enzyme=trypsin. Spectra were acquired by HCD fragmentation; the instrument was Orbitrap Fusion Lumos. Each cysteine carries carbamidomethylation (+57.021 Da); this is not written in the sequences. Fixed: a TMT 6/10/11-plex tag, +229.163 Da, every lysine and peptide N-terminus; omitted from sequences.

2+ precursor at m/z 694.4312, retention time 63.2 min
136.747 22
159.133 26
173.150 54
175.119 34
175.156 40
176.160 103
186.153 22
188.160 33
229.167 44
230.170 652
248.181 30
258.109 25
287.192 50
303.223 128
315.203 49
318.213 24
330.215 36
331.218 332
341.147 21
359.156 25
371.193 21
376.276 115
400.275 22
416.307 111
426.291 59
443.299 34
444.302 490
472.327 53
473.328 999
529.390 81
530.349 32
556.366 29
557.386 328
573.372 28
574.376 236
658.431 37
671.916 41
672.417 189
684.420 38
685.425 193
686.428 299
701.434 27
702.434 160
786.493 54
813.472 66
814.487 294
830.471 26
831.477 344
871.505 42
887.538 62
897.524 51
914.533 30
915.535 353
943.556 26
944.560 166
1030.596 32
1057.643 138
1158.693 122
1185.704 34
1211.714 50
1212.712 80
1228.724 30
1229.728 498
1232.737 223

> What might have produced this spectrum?
TLIEQTPK [99%]

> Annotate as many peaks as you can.
230.170	cleaved tag
258.109	internal EQ
303.223	a1
331.218	b1
341.147	internal EQT-H2O
359.156	internal EQT
371.193	internal IEQ
376.276	y1
416.307	a2
426.291	b2-H2O
444.302	b2
473.328	y2
529.390	a3
556.366	y3-H2O
557.386	b3
574.376	y3
658.431	a4
684.420	y4-H2O
685.425	precursor-H2O(2+)
686.428	b4
702.434	y4
786.493	a5
813.472	y5-H2O
814.487	b5
831.477	y5
887.538	a6
897.524	b6-H2O
915.535	b6
944.560	y6
1057.643	y7